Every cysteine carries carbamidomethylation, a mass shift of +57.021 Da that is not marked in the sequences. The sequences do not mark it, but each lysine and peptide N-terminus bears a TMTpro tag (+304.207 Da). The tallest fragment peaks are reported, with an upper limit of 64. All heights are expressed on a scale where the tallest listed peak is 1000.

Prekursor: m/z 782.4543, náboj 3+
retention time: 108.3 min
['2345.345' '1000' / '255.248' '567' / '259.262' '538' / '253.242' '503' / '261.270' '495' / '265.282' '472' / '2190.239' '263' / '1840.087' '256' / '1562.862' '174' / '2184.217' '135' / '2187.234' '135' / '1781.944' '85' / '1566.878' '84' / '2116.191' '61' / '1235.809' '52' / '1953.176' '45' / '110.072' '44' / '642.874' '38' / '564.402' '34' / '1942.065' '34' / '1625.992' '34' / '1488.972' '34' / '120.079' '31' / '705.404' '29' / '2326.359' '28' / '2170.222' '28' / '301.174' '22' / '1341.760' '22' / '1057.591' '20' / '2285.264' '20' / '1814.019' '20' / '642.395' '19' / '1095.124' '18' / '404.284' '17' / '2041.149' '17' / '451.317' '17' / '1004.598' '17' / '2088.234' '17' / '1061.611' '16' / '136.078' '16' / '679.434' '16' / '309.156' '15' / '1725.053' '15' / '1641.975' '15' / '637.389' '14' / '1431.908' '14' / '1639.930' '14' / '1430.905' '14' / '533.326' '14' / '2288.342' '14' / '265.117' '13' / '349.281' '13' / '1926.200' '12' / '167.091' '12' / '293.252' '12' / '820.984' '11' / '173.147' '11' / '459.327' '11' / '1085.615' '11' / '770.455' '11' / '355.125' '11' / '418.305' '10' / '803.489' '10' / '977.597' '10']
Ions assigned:
ion	m/z
y1 +K	451.317
y2 +I	564.402
y3 +D	679.434
y6 +PEV	1004.598
y7 +G	1061.611
y9²⁺ +FK	820.984
y12 +EGD	1942.065
b1 +V	404.284
b2 +E	533.326
b6²⁺	642.874
b7 +G	1341.760
b11	1781.944
precursor	2345.345
immonium F	120.079
Matches:
- VEGDFKGPEVDIK | strong, 90%
Mods: only the fixed ones
Theoretical neutral mass: 2344.3460 Da
Error: -2.1 ppm
Bonds covered: 8 of 12
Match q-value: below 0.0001
Species: Cricetulus griseus

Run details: Sample species: Cricetulus griseus. The sample: run type: fraction series; strain: CHO-K1 GS; material: cells; extract: tryptic peptides, high pH reversed-phase fraction; fraction: fraction 3. The protease here was trypsin. Instrument: timsTOF Pro.